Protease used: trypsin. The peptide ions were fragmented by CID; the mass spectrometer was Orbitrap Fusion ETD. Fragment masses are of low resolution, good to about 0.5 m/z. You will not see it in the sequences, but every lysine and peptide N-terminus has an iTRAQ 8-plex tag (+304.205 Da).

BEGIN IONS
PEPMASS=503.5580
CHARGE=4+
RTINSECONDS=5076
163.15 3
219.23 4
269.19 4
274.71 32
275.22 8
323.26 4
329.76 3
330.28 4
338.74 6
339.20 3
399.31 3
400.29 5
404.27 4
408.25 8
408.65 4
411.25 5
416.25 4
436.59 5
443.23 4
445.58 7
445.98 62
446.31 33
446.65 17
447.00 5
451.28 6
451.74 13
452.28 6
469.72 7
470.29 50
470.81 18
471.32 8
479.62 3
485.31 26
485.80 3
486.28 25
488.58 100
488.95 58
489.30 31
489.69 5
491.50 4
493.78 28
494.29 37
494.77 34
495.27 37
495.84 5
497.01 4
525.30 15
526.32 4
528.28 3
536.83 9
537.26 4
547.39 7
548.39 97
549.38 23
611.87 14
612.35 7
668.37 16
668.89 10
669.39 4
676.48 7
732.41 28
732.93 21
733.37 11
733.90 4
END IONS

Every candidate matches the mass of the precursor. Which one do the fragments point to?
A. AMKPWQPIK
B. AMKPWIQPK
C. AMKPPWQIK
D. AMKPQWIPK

Which one? B, AMKPWIQPK. Per candidate, the matched b and y ions number 5 for A, 11 for B, 4 for C and 7 for D.

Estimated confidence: 0.95
Peak assignments: y5^2 (488.58), y2 (548.39), b3^2 (470.29), y2^2 (274.71), b2-H2O (489.30), b7^2 (732.41), y2+i (549.38), b6^2 (668.37), b5^2 (611.87), y6^2 (536.83), y3 (676.48), y1 (451.28)